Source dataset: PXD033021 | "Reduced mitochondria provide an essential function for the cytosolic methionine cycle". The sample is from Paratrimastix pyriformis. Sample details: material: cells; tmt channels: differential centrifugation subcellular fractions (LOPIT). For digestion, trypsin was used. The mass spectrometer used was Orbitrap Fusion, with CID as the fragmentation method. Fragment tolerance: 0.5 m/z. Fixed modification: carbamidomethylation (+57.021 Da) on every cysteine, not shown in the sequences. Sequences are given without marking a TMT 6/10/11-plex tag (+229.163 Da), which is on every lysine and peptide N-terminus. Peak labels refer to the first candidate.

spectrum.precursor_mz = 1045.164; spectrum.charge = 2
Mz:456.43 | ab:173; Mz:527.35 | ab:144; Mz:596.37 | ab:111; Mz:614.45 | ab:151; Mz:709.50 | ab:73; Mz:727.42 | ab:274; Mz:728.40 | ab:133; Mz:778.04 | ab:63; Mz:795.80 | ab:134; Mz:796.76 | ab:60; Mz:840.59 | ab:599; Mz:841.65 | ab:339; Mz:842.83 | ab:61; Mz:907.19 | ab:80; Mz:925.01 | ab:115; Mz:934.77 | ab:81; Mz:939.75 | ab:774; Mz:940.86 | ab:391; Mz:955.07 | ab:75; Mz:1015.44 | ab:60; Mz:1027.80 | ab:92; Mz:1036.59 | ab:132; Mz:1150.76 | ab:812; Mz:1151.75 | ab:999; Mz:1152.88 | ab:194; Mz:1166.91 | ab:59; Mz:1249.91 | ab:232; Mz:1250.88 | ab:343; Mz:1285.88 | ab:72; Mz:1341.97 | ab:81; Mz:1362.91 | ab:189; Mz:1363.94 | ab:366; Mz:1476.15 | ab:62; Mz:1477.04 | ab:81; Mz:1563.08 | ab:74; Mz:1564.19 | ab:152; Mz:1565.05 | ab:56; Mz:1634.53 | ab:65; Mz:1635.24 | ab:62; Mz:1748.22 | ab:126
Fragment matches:
y7: 795.80
y10 +PEE: 1150.76
y11 +V: 1249.91
y12 +I: 1362.91
y13 +L: 1476.15
y14 +S: 1563.08
b2 +IL: 456.43
b4 +AS: 614.45
b5 +L: 727.42
b6 +I: 840.59
b7 +V: 939.75
b4-H2O: 596.37
b5-H2O: 709.50
a12: 1477.04
b3 or y9++: 527.35
b5 M+1: 728.40
y7 M+1: 796.76
b6 M+1: 841.65
b7 M+1: 940.86
Proposed sequence: ILASLIVPEELPALLLR
Match confidence: very high, 99%
Modified residues: only the fixed ones; Calculated mass: 2088.3125 Da; Intensity explained: 59%; Bond coverage: 7 of 16; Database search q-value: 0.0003; From protein: Uncharacterized protein (PAPYR_7483, A0ABQ8UD57); Residues: 1211-1227; Observed mass: 2088.313 Da; Residues whose order the peaks leave open: I1-L2, P8-E10, L11-R17